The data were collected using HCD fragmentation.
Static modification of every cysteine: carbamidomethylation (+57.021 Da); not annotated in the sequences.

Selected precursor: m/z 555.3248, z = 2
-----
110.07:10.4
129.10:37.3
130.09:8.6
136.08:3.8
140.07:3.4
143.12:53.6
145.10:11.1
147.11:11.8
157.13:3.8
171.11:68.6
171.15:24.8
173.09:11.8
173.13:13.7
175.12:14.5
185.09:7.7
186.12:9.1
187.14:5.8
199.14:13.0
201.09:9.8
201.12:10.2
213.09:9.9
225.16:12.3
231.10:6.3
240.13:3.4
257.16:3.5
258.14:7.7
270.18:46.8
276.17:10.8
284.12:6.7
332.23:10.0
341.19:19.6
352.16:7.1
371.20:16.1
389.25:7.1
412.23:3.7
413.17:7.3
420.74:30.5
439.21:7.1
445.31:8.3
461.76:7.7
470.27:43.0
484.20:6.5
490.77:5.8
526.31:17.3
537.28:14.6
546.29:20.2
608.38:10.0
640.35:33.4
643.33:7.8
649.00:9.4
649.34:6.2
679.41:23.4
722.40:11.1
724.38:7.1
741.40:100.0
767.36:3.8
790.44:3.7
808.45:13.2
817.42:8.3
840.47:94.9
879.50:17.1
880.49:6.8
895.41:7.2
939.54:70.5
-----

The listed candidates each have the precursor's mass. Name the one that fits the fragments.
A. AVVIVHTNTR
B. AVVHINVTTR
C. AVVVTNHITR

Answer: C, AVVVTNHITR. Number of matched b and y ions: 8 for A, 8 for B and 13 for C.

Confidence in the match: confident, 99%
Ions assigned:
175.12 → y1
276.17 → y2
389.25 → y3
526.31 → y4
640.35 → y5
741.40 → y6
371.20 → y6++
840.47 → y7
420.74 → y7++
939.54 → y8
470.27 → y8++
171.11 → b2
270.18 → b3
724.38 → y6-NH3
412.23 → y7-NH3++
461.76 → y8-NH3++
143.12 → a2
171.15 → internal VV-CO
173.13 → internal VT-CO
199.14 → internal VV
201.12 → internal VT
110.07 → imm H